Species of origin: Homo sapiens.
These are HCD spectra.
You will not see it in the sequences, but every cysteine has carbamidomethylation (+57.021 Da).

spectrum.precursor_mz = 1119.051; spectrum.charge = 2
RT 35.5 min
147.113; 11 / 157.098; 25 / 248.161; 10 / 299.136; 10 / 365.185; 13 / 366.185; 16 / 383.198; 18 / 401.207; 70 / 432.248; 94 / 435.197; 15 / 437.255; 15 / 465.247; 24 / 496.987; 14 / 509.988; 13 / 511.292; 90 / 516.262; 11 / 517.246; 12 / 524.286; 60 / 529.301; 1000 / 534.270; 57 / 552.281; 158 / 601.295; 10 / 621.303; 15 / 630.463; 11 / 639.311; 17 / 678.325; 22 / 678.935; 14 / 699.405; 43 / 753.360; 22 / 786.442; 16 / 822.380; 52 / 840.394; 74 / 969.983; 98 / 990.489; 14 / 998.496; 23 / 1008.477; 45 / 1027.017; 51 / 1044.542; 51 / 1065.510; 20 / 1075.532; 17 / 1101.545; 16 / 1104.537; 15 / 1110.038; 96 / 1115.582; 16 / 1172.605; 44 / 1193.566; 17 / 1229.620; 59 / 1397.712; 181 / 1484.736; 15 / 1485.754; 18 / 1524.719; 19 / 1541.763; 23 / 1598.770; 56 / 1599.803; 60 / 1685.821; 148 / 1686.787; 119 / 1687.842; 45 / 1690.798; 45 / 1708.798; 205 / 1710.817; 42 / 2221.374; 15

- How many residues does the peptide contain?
  A total of 28 residues.

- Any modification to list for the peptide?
  None.

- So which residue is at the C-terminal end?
  K (lysine).

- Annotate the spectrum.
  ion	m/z
y_1	147.113
a_2	157.098
y_2	248.161
b_4	299.136
internal PPST	383.198
y_4	432.248
b_6-H2O	435.197
internal PGGPGV	465.247
y_5-H2O	511.292
a_7	524.286
y_5	529.301
b_7-H2O	534.270
b_7	552.281
b_8-H2O	621.303
b_8	639.311
b_9-H2O	678.325
y_7	699.405
b_10	753.360
y_8	786.442
b_11-H2O	822.380
b_11	840.394
y_24 2+	969.983
b_13-H2O	990.489
y_25 2+	998.496
b_13	1008.477
y_26 2+	1027.017
y_12	1044.542
b_14	1065.510
y_27 2+	1075.532
precursor-H2O 2+	1110.038
y_13	1115.582
y_14	1172.605
b_16	1193.566
y_15	1229.620
y_17	1397.712
y_18	1484.736
y_19-NH3	1524.719
y_19	1541.763
y_20	1598.770
y_21	1685.821
b_23-H2O	1690.798
b_23	1708.798

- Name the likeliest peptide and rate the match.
  1) SPGGPGVSGGSPAGGAGGGSSGLPPSTK [99%]

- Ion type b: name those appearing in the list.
  b4, b7, b8, b10, b11, b13, b14, b16 and b23.